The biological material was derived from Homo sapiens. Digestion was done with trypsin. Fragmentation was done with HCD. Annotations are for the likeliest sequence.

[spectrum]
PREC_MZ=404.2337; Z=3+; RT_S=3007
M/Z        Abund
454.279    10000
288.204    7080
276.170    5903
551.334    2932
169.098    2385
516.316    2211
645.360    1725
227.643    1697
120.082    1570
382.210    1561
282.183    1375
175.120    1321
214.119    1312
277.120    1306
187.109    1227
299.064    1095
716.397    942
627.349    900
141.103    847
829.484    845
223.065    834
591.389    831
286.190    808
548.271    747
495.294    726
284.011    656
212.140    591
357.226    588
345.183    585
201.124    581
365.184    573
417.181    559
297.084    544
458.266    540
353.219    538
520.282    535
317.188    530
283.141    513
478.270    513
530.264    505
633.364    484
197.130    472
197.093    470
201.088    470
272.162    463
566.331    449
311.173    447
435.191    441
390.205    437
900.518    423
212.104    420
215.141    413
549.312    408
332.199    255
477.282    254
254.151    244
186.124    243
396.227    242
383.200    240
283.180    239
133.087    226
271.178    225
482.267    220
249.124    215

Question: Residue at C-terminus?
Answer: The residue is arginine (R).

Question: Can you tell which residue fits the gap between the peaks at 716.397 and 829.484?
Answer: A residue mass of 113.084, that of leucine or isoleucine (L/I), matches the observed gap of 113.087.

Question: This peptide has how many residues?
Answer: A total of 11 residues.

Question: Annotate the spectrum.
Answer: 288.204: y2, 516.316: y4, 645.360: y5, 382.210: b4, 282.183: int(PAL), 175.120: y1, 214.119: b2, 716.397: y6, 627.349: y5-H2O, 829.484: y7, 495.294: b5, 365.184: b4-NH3, 353.219: int(PALA), 283.141: int(NPA), 478.270: b5-NH3, 197.093: b2-NH3, 566.331: b6, 311.173: b3, 900.518: y8, 477.282: b5-H2O, 186.124: a2, 396.227: int(NPAL), 283.180: a3, 271.178: y2-NH3

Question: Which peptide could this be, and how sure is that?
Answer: VNPALAELN[Deamidated]LR [99%]

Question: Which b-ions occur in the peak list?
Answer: b2, b3, b4, b5 and b6.